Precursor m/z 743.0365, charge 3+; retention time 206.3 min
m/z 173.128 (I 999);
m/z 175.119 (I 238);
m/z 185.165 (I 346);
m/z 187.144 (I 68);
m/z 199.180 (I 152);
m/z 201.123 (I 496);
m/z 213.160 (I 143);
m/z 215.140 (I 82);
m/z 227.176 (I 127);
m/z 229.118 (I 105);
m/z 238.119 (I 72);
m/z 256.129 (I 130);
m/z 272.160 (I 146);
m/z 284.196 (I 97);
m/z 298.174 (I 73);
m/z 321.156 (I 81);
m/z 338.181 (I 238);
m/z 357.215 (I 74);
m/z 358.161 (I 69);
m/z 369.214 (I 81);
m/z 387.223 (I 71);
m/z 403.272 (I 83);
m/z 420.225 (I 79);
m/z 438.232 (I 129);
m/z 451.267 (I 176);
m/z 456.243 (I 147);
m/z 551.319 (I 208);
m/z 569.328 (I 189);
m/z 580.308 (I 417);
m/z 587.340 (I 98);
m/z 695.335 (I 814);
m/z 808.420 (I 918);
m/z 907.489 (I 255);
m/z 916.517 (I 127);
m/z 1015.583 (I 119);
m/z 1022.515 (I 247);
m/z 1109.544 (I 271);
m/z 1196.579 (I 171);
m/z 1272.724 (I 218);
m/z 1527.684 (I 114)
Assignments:
  175.12 y(1)+ +R
  338.18 y(2)+ +Y
  451.27 y(3)+ +L
  580.31 y(4)+ +E
  695.34 y(5)+ +D
  808.42 y(6)+ +L
  907.49 y(7)+ +V
  1022.52 y(8)+ +D
  1109.54 y(9)+ +S
  1196.58 y(10)+ +S
  1527.68 y(13)+ +DDT
  201.12 b(2)+ +SI
  272.16 b(3)+ +A
  587.34 b(6)+ +TTL
  321.16 y(2)-NH3+
  456.24 b(5)-H2O+
  569.33 b(6)-H2O+
  173.13 a(2)+
  185.17 int VL-CO
  187.14 int TL-CO
  199.18 int LI-CO
  213.16 int VL
  215.14 int TL
  227.18 int LI
  229.12 int ID
  358.16 int LDE
  387.22 int IATT
Interpretation: SIATTLIDDTSSDVLDELYR 99%
Modifications: none
Chemical formula: C95H155N23O38
Intensity explained: 83%
Cleavages seen: 14 of 19
Protein match: Tumor necrosis factor alpha-induced protein 8 (TNFAIP8, A0A674GIG0)
Protein positions: 37-56
Residues whose order the peaks leave open: S1-I2, T4-L6, D8-T10

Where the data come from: Organism(s): Taeniopygia guttata. Recorded for this sample: run type: fraction series; extract: RIPA buffer protein extract, SDS-PAGE in-gel tryptic digest. Digestion protease: trypsin. Peptides were fragmented with HCD and the spectra were recorded on Q Exactive.